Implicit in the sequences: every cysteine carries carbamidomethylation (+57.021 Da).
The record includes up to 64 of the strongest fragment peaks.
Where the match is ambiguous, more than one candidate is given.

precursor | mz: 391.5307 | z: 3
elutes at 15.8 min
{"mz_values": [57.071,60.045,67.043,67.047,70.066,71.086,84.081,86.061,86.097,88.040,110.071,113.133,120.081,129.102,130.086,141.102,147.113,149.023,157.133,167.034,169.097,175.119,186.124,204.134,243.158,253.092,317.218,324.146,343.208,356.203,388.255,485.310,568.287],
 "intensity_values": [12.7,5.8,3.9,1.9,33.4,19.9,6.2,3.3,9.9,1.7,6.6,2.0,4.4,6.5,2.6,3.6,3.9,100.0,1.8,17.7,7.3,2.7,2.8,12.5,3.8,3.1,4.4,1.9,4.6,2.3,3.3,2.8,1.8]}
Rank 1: ARQPDFDPAR, probability 90%
Elemental formula: C50H77N17O16
Precursor mass error: -2.7 ppm
Matched intensity: 17%
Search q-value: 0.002
Precursor neutral mass: 1171.570 Da
Stretches of unproven order: A1-Q3, P4-D5, F6-D7, P8-A9
Labelled peaks:
175.12  y1
343.21  y3
356.20  b3
568.29  b5
70.07  immonium P
88.04  immonium D
120.08  immonium F

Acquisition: Sample origin: Caulobacter vibrioides. Sample conditions: strain: NA1000 derivative; material: cells; extract: anti-FLAG co-immunoprecipitation after formaldehyde crosslinking. The peptides result from digestion with trypsin. Spectra from Q Exactive Plus, fragmentation method HCD.